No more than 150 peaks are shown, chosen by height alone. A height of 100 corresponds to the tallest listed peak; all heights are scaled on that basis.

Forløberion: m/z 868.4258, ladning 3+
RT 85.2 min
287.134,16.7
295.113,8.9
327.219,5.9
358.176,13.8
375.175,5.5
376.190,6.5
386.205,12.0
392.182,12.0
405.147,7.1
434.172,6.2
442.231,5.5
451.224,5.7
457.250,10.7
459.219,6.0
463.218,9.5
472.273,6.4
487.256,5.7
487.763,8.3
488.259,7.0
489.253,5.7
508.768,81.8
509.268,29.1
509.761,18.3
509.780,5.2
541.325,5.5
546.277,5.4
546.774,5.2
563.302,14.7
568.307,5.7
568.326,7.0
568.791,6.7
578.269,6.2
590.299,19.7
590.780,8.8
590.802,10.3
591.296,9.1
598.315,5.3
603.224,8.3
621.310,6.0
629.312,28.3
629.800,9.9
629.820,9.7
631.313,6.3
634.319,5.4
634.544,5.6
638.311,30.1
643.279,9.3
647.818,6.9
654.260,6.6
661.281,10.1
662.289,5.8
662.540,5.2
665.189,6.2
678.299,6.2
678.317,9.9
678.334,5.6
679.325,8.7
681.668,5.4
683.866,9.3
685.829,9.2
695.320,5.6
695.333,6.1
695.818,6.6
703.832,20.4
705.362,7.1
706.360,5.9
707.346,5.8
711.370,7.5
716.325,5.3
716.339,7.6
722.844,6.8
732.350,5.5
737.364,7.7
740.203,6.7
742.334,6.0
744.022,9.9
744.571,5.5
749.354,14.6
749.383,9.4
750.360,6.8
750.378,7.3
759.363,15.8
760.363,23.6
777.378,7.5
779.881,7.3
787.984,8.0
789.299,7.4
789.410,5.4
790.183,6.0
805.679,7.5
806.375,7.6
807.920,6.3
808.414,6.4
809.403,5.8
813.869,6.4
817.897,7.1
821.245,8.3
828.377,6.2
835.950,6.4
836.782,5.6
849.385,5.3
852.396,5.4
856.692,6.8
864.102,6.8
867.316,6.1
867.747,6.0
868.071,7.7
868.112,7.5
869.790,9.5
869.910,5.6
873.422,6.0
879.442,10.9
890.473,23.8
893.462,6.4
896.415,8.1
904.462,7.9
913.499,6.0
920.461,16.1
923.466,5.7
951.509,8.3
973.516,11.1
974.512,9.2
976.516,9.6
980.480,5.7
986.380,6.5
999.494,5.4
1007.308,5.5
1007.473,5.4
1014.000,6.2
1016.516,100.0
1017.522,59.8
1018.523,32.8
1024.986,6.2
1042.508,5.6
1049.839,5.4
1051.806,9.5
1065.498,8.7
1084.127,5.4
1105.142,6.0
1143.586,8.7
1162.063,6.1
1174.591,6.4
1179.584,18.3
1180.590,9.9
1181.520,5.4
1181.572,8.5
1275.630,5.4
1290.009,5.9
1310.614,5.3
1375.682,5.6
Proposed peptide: DLYANTVLSGGTTMYPGIADR(cit)MQK
ID confidence: 0.45
Also possible: DLYANTVLSGGTTMYPGIADRMQ(deam)K (prob. 0.30)
Localization is not certain.
Precursor neutral mass: 2602.256 Da
Fragment ions (first sequence):
563.302: y(4)
749.354: y(6)
1016.516: y(9)
508.768: y(9)^2
1179.584: y(10)
590.299: y(10)^2
1310.614: y(11)
813.869: y(15)^2
1014.000: y(19)^2
392.182: b(3)
463.218: b(4)
678.317: b(6)
777.378: b(7)
890.473: b(8)
546.277: y(4)-17
451.224: y(8)-18^2
999.494: y(9)-17
661.281: b(6)-17
759.363: b(7)-18
760.363: b(7)-17
873.422: b(8)-17
1174.591: b(12)-18
1275.630: b(13)-18
749.383: a(7)
287.134: internal-ANT
386.205: internal-ANTV
509.268: y(9)^2+i
590.802: y(10)^2+i
662.289: b(6)-17+i
679.325: b(6)+i
750.360: y(6)+i
1017.522: y(9)+i
1018.523: y(9)+2i
1180.590: y(10)+i

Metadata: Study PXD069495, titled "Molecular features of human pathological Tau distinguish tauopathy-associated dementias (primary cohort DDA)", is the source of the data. Origin (species): Homo sapiens. Sample details: material: cerebral cortex; clinical group: Alzheimer disease; extract: sarkosyl-insoluble fraction. Digestion was done with trypsin. Instrument | timsTOF Pro.